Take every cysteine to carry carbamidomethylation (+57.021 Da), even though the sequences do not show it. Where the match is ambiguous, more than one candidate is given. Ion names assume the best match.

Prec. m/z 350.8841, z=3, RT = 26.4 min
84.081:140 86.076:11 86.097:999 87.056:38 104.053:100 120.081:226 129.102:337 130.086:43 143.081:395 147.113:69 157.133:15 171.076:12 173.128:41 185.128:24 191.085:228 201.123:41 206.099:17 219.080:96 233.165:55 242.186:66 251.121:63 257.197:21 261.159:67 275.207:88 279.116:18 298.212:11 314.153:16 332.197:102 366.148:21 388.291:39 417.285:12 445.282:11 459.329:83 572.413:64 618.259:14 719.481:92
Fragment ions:
ion	m/z
imm K-NH3	84.081
imm L/I	86.097
imm M	104.053
imm F	120.081
y_1-H2O	129.102
y_1-NH3	130.086
y_1	147.113
int LA-CO	157.133
a_2	173.128
int LA	185.128
int SM-CO	191.085
b_2	201.123
int SM	219.080
int FL-CO	233.165
int LK	242.186
int MF-CO	251.121
y_2-H2O	257.197
int FL	261.159
y_2	275.207
int MF	279.116
int LAL	298.212
b_3-H2O	314.153
int FLA	332.197
int SMF	366.148
y_3	388.291
int FLAL	445.282
y_4	459.329
y_5	572.413
y_6	719.481
Possible sequences:
1. ISMFLALKK: 99%
Modifications: none
Formula: C50H87N11O11S
Calculated monoisotopic mass: 1049.6307 Da
Precursor mass error: -0.2 ppm
Share of listed intensity explained: 86%
Bond coverage: 7 of 8
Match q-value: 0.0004
Protein: Exoribonuclease, putative (PF3D7_1337300, A0A5K1K8K9)
Residues: 607-615
Protein's organism: Plasmodium falciparum
Neutral mass: 1049.630 Da
Stretches of unproven order: I1-S2

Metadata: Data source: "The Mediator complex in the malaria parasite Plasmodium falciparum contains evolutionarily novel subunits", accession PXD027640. Sample source (organism): Plasmodium falciparum 3D7. The study asks whether Plasmodium falciparum has a Mediator complex. It identifies interaction partners of the conserved Mediator subunit PfMed31 by co-immunoprecipitation of HA-tagged PfMed31 from parasites, followed by mass spectrometry. Only one pull-down run is deposited. The sample: strain: 3D7; genotype: PfMed31 HA-tagged; treatment: bait: PfMed31-HA. enzyme=trypsin. The spectra were recorded on Q Exactive.